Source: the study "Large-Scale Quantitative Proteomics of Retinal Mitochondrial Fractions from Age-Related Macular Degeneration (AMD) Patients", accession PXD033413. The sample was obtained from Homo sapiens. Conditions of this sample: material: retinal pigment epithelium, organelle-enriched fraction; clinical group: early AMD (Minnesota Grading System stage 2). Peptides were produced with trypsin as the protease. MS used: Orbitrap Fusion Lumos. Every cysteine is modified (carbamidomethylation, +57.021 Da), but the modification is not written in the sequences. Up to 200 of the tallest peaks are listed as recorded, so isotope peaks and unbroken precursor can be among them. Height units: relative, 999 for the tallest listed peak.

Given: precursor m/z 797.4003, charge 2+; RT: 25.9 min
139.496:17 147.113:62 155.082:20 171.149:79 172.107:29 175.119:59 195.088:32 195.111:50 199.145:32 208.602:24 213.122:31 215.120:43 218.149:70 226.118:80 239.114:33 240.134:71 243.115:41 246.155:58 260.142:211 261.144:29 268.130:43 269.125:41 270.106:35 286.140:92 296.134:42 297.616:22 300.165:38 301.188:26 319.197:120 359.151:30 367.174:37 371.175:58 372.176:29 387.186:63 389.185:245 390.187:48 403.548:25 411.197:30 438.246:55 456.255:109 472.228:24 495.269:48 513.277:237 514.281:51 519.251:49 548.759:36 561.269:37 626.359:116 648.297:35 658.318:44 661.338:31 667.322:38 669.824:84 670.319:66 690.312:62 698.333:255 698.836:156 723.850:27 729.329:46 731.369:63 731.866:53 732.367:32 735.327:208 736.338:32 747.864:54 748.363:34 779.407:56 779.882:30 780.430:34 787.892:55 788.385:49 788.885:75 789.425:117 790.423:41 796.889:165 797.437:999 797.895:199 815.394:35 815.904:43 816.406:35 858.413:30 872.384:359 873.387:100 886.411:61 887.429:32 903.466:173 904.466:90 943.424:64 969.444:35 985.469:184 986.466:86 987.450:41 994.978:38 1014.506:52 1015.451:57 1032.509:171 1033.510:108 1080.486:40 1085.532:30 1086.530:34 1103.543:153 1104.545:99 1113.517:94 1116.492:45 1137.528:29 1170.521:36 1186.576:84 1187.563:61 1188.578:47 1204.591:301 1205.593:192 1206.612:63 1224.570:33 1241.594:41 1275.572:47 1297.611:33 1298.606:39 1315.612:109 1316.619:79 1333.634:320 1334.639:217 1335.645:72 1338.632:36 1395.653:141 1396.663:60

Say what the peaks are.
171.149 [a2] | 175.119 [y1] | 199.145 [b2] | 411.197 [int(GPQQ)] | 519.251 [y4] | 548.759 [y9-NH3(2+)] | 648.297 [y5] | 669.824 [y11(2+)] | 698.333 [y12(2+)] | 698.836 [y12(2+) iso1] | 735.327 [y6] | 747.864 [y13(2+)] | 748.363 [y13(2+) iso1] | 788.885 [precursor-NH3(2+)] | 872.384 [y7] | 873.387 [y7 iso1] | 985.469 [y8] | 986.466 [y8 iso1] | 1113.517 [y9] | 1224.570 [y10-NH3] | 1241.594 [y10] | 1338.632 [y11] | 1395.653 [y12] | 1396.663 [y12 iso1]

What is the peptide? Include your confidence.
VVGPQQLHSETNER
Confidence: almost certain, 99%
Runners-up: -

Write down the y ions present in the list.
y1, y4, y5, y6, y7, y8, y9, y10, y11, y12 and y13.

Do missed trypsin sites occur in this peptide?
No.

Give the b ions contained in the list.
b2.

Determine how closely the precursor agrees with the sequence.
The theoretical value, m/z 797.4026, yields a relative error of -2.9 ppm.